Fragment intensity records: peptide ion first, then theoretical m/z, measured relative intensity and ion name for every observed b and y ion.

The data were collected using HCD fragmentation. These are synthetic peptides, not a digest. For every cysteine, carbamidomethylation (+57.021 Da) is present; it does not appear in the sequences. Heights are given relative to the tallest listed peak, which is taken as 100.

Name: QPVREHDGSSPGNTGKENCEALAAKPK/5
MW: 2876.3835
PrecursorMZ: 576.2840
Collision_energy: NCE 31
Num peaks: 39
147.113 4 y1
222.152 1 y4++
226.119 1 b2
244.166 47 y2
257.671 11 y5++
314.213 16 y6++
349.732 5 y7++
372.261 10 y3
416.530 1 b12+++
443.298 36 y4
454.545 2 b13+++
488.227 5 b14+++
494.268 1 y9++
503.739 3 b9++
506.264 1 y14+++
507.234 2 b15+++
514.335 100 y5
547.255 22 b10++
592.947 2 b17+++
595.637 23 y17+++
624.292 19 b12++
627.419 55 y6
630.961 14 b18+++
681.313 20 b13++
684.305 10 b19+++
698.456 28 y7
708.369 7 y13++
727.319 16 b20+++
731.837 6 b14++
750.998 15 b21+++
758.893 5 y14++
760.348 8 b15++
815.914 3 y15++
824.395 2 b16++
827.499 3 y8
844.425 4 y16++
892.952 11 y17++
1093.502 5 b10
1125.993 2 b21++

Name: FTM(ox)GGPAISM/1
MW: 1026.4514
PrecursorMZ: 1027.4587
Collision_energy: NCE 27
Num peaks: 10
350.174 10 y3
510.202 31 b5
518.264 96 y5
575.286 23 y6
632.307 27 y7
678.292 100 b7
779.343 33 y8
791.376 88 b8
878.408 17 b9
880.390 9 y9

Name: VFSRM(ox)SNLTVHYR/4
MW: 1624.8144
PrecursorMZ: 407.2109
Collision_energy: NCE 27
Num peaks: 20
175.119 13 y1
238.124 46 y3++
247.144 9 b2
287.658 17 y4++
338.182 55 y2
394.724 7 y6++
430.220 4 b11+++
431.556 1 y10+++
451.746 1 y7++
460.566 71 y11+++
475.241 100 y3
476.239 24 b8++
495.262 4 y8++
509.589 95 y12+++
574.310 90 y4
646.830 2 y10++
675.357 87 y5
690.346 6 y11++
788.441 14 y6
1052.519 5 b9

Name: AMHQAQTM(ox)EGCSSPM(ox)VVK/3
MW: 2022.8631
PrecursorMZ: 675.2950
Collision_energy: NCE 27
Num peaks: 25
147.113 19 y1
246.181 17 y2
340.144 18 b3
384.677 13 b7++
458.194 26 b8++
462.220 18 y8++
468.202 18 b4
522.716 32 b9++
539.240 17 b5
551.226 31 b10++
589.338 62 y5
628.770 17 y11++
631.242 13 b11++
667.298 47 b6
676.370 41 y6
679.293 12 y12++
763.402 100 y7
768.346 30 b7
915.381 17 b8
923.432 56 y8
980.454 84 y9
1044.424 16 b9
1101.445 19 b10
1109.497 45 y10
1261.476 8 b11

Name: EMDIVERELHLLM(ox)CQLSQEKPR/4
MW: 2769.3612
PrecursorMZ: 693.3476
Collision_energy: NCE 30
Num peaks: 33
175.119 19 y1
261.090 11 b2
272.172 35 y2
329.186 12 y8+++
329.188 12 y5++
372.704 27 y6++
376.117 15 b3
400.267 21 y3
429.246 9 y7++
529.309 30 y4
542.606 7 b13+++
552.617 13 y13+++
573.290 9 y9++
590.311 25 y14+++
595.949 15 b14+++
626.803 33 b10++
646.808 15 y10++
657.368 51 y5
703.350 24 y11++
728.374 20 y17+++
744.400 100 y6
759.892 32 y12++
761.396 43 y18+++
799.091 13 y19+++
813.405 13 b13++
828.421 14 y13++
837.433 65 y20+++
857.484 34 y7
893.420 18 b14++
957.450 25 b15++
1002.456 11 b8
1115.540 17 b9
1145.573 11 y9

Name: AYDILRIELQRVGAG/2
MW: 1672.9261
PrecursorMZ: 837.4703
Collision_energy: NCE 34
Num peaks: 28
147.076 4 y2
204.098 3 y3
235.108 9 b2
303.166 2 y4
350.135 39 b3
459.267 4 y5
463.219 8 b4
549.823 3 y10++
576.303 2 b5
587.326 5 y6
606.365 5 y11++
608.340 1 b10++
662.907 100 y12++
686.391 17 b11++
700.410 18 y7
720.420 6 y13++
732.404 8 b6
735.925 1 b12++
764.436 3 b13++
799.954 5 b14++
801.952 1 y14++
829.453 20 y8
845.488 3 b7
942.537 19 y9
974.531 14 b8
1087.615 6 b9
1098.638 1 y10
1215.673 6 b10